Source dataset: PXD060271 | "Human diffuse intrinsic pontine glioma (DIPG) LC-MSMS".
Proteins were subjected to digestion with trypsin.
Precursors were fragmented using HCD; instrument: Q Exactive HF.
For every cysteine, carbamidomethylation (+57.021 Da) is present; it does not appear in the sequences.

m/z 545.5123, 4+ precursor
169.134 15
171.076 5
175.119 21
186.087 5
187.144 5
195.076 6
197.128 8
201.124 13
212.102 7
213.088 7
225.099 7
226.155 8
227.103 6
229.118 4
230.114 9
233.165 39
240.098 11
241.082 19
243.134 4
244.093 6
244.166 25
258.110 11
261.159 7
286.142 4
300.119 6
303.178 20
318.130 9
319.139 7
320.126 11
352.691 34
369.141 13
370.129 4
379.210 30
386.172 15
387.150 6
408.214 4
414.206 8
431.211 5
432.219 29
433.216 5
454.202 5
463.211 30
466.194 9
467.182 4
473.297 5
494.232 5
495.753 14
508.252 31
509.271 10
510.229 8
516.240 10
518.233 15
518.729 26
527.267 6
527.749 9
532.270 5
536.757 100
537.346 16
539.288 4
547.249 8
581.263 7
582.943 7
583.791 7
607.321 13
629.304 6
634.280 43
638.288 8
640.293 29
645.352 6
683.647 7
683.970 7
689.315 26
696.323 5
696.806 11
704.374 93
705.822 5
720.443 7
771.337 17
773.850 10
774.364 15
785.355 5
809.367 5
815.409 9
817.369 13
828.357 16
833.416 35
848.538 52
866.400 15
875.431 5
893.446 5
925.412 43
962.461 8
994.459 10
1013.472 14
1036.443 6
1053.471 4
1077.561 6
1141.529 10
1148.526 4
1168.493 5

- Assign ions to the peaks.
  - y1 +R, 175.12
- y2 +Q, 303.18
- y3 +E, 432.22
- y4 +D, 547.25
- y5 +S, 634.28
- y6 +H, 771.34
- y6^2, 386.17
- y7 +G, 828.36
- y8 +P, 925.41
- y8^2, 463.21
- y9 +Q, 1053.47
- y10 +D, 1168.49
- y13^2 +HQL, 773.85
- y13^3, 516.24
- y14^2 +S, 817.37
- y15^3 +L, 582.94
- y17^3 +GD, 640.29
- y18^3 +F, 689.32
- b2 +IF, 261.16
- y3-H2O, 414.21
- y8-H2O^2, 454.20
- y9-NH3, 1036.44
- y9-H2O^2, 518.23
- y9-NH3^2, 518.73
- y12-NH3^2, 696.81
- a2, 233.17
- int(GDL), 286.14
- int(FGD), 320.13
- int(HQL), 379.21
- int(HQLD), 494.23

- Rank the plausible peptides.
  - IFGDLSHQLDQPGHSDEQR (confidence 0.99)

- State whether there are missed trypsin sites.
  None.

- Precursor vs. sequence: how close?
  The expected m/z is 545.5095, making the error +5.1 ppm.

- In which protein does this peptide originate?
  Bridging integrator 3 (BIN3, Q9NQY0), residues 215 to 233.